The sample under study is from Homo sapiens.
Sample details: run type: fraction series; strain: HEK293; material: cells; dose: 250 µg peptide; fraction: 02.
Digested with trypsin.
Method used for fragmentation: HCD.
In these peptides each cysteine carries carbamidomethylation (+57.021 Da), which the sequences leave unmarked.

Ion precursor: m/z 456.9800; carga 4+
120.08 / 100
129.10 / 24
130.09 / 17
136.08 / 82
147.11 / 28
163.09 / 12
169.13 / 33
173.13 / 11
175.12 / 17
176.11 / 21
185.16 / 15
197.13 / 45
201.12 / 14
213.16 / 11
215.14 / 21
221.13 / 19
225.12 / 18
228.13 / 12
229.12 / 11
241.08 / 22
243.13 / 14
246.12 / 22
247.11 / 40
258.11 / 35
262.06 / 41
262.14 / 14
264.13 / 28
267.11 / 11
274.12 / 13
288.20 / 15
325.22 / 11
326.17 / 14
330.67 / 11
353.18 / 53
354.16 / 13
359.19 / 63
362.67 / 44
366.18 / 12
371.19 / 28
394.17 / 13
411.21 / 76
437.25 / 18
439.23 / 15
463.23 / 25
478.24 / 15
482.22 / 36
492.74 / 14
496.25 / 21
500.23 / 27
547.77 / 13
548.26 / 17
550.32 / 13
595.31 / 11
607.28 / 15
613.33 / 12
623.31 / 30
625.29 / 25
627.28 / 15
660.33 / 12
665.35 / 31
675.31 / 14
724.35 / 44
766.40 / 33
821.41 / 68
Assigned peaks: y1 +K (147.11); y2 +D (262.14); y3 +P (359.19); y4 +H (496.25); y5 +E (625.29); y6 +V (724.35); y7 +P (821.41); y7^2 (411.21); y8^2 +Y (492.74); b2 +EL (243.13); b3 +Q (371.19); b4 +E (500.23); y1-H2O (129.10); y1-NH3 (130.09); y4-H2O (478.24); y5-H2O (607.28); y9-H2O^2 (548.26); b2-H2O (225.12); b3-H2O (353.18); b3-NH3 (354.16); b4-H2O (482.22); b5-H2O (595.31); a2 (215.14); internal-PV-CO (169.13); internal-LV-CO (185.16); internal-PV (197.13); internal-VQ(+0.98)-CO (201.12); internal-LV (213.16); internal-VQ(+0.98) (229.12); internal-QE (258.11); internal-EH (267.11); internal-PVE (326.17); internal-VEH (366.18); internal-PVEH (463.23); internal-PVEHPD (675.31); Imm-Y (136.08)
Peptide call: ELQELVQ(+0.98)YPVEHPDK, 65%; else ELQELVQYPVEHPDK via the M+1 peak, 35%
Organism: Homo sapiens
Measured neutral mass: 1823.891 Da